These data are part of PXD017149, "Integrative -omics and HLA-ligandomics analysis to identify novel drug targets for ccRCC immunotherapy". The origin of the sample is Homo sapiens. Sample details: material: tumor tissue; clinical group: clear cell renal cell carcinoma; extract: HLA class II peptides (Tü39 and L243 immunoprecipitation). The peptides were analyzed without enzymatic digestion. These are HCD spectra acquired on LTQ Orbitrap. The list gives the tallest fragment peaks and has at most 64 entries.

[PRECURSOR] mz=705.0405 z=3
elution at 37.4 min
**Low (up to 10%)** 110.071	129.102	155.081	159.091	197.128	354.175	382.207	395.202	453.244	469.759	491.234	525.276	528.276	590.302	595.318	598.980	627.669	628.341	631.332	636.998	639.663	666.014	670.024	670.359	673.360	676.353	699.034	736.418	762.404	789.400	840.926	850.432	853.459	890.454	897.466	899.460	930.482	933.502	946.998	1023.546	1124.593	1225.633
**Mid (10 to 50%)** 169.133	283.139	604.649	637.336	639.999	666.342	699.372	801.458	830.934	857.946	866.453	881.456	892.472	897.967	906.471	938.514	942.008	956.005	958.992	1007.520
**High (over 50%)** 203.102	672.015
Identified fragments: y19^3 672.015; y2 203.102; b18^2 956.005; y18^2 958.992; y19^2 1007.520; y16^2 866.453; y15^2 830.934; y9 938.514; y16-NH3^2 857.946; a2 169.133; y8 801.458; precursor-H2O^3 M+1 699.372; y18^3 M+1 639.999; internal PGQ 283.139; y14^2 762.404; b18-H2O^2 946.998; b17-H2O^2 890.454; precursor-H2O^3 699.034; b2 197.128; imm. H 110.071; y17^2 930.482; y18^3 639.663; b8 789.400; b17^2 899.460; y7 673.360; y9^2 469.759; y11 1225.633; y10 1124.593; internal PGQA 354.175; b8^2 395.202; b4 382.207; b6 590.302; internal PGQAH 491.234; b5 453.244; internal PG 155.081; imm. W 159.091
Candidates:
* VPGQAHAQVTWHKRGGSLPS	99%
PTMs: none; Formula: C93H145N31O26; Precursor mass error: +0.9 ppm; Bond coverage: 14 of 19; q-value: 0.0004; Protein: Basement membrane-specific heparan sulfate proteoglycan core protein (HSPG2, P98160); Protein positions: 2750-2769; Taxon: Homo sapiens; Observed mass: 2112.100 Da; Order taken from the database: A7-Q8, R14-S17, P19-S20